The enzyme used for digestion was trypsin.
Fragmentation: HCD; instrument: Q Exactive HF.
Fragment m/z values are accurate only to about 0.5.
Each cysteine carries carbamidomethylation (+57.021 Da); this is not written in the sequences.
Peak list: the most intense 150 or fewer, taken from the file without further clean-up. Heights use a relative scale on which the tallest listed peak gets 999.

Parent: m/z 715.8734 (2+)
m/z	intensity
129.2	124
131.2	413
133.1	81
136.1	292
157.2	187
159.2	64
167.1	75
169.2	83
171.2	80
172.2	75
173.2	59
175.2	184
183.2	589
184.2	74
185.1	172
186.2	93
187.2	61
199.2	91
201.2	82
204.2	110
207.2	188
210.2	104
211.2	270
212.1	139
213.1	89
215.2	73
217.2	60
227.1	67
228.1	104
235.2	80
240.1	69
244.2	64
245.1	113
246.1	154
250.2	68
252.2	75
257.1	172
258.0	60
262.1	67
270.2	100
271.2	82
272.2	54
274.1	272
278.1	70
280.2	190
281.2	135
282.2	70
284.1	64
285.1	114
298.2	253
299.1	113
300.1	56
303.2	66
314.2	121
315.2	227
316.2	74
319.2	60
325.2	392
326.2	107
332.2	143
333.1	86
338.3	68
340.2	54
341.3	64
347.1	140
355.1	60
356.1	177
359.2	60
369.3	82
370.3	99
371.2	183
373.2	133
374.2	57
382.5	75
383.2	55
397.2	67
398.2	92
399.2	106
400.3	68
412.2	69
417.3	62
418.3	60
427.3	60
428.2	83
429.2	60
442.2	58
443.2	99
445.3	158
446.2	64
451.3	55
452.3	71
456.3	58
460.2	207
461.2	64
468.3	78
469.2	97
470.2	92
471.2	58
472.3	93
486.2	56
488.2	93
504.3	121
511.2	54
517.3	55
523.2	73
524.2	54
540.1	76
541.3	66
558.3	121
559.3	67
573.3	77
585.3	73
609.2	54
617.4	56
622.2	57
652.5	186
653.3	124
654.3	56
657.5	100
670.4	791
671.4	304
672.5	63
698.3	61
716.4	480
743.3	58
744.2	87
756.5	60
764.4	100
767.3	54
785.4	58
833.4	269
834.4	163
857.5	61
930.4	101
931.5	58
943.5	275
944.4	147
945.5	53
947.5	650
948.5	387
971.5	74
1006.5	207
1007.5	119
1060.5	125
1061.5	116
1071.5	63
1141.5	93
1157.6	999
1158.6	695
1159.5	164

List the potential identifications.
{"LCPINYPLSPTR": 0.99}

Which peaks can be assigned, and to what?
1157.6 y10; 670.4 y6; 1158.6 y10 M+1; 947.5 y8; 948.5 y8 M+1; 671.4 y6 M+1; 136.1 immonium Y; 274.1 b2; 833.4 y7; 460.2 y4; 175.2 y1; 371.2 b3; 834.4 y7 M+1; 246.1 a2; 373.2 y3; 1060.5 y9; 443.2 y4-17; 573.3 y5; 971.5 b8; 461.2 y4 M+1; 743.3 b6-18; 456.3 a4

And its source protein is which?
E3 ubiquitin-protein ligase TRIM47 (TRIM47, Q96LD4), residues 453 to 464.

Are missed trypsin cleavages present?
It has none.

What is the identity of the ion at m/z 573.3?
That peak, m/z 573.3, is y5: the last 5 residues (LSPTR), charge 1+.

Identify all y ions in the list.
y1, y3, y4, y5, y6, y7, y8, y9 and y10.